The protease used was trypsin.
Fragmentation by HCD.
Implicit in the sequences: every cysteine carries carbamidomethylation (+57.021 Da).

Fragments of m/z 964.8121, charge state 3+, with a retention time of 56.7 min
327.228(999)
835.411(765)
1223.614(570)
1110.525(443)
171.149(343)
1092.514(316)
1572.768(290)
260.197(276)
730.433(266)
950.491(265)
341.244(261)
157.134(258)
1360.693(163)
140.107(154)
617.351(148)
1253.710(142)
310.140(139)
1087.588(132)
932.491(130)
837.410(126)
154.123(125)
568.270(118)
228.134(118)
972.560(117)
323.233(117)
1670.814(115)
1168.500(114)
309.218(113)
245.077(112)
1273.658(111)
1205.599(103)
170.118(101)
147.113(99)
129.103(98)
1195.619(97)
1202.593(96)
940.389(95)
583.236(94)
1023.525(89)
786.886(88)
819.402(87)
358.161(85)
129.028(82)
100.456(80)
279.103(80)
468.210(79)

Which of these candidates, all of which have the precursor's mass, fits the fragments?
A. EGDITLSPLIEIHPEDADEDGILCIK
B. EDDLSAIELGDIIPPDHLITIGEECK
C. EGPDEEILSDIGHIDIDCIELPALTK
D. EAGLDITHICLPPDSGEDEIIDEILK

The answer is D. Matched b and y ion counts: 2 for A, 2 for B, 1 for C and 15 for D.

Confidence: 0.99
Peak labels:
* 129.10 = y1-H2O
* 147.11 = y1
* 245.08 = int(ED)
* 260.20 = y2
* 310.14 = int(PPD)
* 358.16 = int(DEI)
* 468.21 = b5-H2O
* 583.24 = int(PPDSGE)
* 617.35 = y5
* 730.43 = y6
* 786.89 = y14++
* 819.40 = b8-H2O
* 835.41 = y15++
* 837.41 = b8
* 932.49 = b9-H2O
* 950.49 = b9
* 972.56 = y8
* 1087.59 = y9
* 1092.51 = b10-H2O
* 1110.53 = b10
* 1195.62 = a11
* 1205.60 = b11-H2O
* 1223.61 = b11
* 1273.66 = y11
* 1360.69 = y12
* 1572.77 = y14